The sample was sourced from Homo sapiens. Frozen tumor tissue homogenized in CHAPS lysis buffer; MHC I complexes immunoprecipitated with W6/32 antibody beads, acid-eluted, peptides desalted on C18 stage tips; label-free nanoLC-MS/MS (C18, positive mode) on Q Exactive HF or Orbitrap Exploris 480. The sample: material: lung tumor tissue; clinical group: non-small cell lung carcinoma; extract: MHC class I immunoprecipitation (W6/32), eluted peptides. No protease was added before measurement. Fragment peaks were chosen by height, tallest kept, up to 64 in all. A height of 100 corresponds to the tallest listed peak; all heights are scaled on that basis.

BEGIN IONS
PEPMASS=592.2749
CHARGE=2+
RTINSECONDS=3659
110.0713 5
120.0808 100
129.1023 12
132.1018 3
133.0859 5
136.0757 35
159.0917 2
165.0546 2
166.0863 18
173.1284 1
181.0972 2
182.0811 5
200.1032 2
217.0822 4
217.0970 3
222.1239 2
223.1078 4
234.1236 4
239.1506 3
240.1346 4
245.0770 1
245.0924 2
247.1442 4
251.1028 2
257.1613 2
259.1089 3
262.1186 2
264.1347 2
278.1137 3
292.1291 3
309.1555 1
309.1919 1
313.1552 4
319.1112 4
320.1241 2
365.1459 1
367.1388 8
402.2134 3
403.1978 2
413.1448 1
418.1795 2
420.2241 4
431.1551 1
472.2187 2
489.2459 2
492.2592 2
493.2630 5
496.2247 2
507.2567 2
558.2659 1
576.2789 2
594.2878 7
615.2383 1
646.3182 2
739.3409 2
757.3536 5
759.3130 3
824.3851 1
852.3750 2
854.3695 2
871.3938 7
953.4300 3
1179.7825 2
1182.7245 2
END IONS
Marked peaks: 166.09 (y1), 313.16 (y2), 257.16 (b2), 420.22 (b3), 507.26 (b4), 594.29 (b5), 757.35 (b6), 871.39 (b7), 239.15 (b2-H2O), 240.13 (b2-NH3), 402.21 (b3-H2O), 403.20 (b3-NH3), 489.25 (b4-H2O), 576.28 (b5-H2O), 739.34 (b6-H2O), 854.37 (b7-NH3), 223.11 (YS-CO internal), 234.12 (NF-CO internal), 251.10 (YS internal), 262.12 (NF internal), 264.13 (QY-CO internal), 278.11 (YN internal), 292.13 (QY internal), 365.15 (SYN internal), 120.08 (imm. F), 136.08 (imm. Y)
Possible identities:
* KQYSSYNFF	high
PTMs: none | Molecular formula: C57H74N12O16 | Theoretical neutral mass: 1182.5346 Da | Share of listed intensity explained: 67% | Backbone bonds with an ion: 7 of 8 | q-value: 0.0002 | Source protein: 6-phosphofructo-2-kinase/fructose-2,6-bisphosphatase 3 (PFKFB3, Q16875) | Taxon: Homo sapiens | Residues the ladder does not order: K1-Q2